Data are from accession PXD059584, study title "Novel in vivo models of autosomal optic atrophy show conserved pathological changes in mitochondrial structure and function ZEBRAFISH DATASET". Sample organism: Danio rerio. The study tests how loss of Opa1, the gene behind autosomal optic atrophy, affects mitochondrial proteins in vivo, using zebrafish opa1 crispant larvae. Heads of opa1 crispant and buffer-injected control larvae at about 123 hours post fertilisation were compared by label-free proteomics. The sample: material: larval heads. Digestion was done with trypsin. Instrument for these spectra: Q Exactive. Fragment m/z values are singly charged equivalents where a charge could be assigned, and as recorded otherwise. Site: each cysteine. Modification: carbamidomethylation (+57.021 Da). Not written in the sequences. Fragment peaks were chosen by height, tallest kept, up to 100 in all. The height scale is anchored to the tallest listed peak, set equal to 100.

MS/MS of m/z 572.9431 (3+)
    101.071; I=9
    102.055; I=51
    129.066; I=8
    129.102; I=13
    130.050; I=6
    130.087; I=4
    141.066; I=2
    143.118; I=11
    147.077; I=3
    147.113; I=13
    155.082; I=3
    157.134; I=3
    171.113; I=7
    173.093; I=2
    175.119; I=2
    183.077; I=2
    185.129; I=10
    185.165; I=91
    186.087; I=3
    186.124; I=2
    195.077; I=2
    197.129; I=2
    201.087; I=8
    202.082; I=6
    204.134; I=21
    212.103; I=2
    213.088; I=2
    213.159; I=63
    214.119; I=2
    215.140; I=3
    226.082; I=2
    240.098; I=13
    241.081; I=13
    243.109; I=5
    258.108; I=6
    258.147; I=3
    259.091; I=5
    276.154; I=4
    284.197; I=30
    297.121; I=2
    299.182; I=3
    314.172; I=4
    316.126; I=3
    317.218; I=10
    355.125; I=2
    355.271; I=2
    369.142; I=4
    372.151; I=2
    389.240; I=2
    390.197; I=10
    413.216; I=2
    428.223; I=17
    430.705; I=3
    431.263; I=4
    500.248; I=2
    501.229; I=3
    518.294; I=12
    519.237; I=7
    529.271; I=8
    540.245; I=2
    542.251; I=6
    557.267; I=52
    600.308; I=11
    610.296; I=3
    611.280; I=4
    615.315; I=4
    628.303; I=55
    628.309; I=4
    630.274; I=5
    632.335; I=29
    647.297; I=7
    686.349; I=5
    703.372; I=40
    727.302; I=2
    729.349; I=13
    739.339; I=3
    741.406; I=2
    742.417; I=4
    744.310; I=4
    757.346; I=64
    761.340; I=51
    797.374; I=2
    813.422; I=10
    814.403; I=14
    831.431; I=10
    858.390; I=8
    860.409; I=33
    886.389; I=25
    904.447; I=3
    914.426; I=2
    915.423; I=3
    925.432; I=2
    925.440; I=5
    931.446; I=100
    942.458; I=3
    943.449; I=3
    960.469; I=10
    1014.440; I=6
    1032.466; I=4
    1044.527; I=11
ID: RAAEEAEEQANSNLGK, very high
PTMs: none | Calculated mass: 1715.8075 Da
Identified fragments: 757.346 b7, 628.303 b6, 557.267 b5, 102.055 E immonium, 703.372 y7, 632.335 y6, 886.389 b8, 204.134 y2, 428.223 b4, 814.403 y8-17, 729.349 a7, 147.113 y1, 129.102 y1-18, 518.294 y5, 600.308 a6, 831.431 y8, 317.218 y3, 813.422 y8-18, 960.469 y9, 101.071 Q immonium, 529.271 a5, 858.390 a8, 1014.440 b9, 686.349 y7-17, 431.263 y4, 611.280 b6-17, 130.087 y1-17, 610.296 b6-18, 739.339 b7-18, 299.182 b3, 943.449 y9-17, 316.126 NSN internal, 942.458 y9-18, 540.245 b5-17, 186.124 y2-18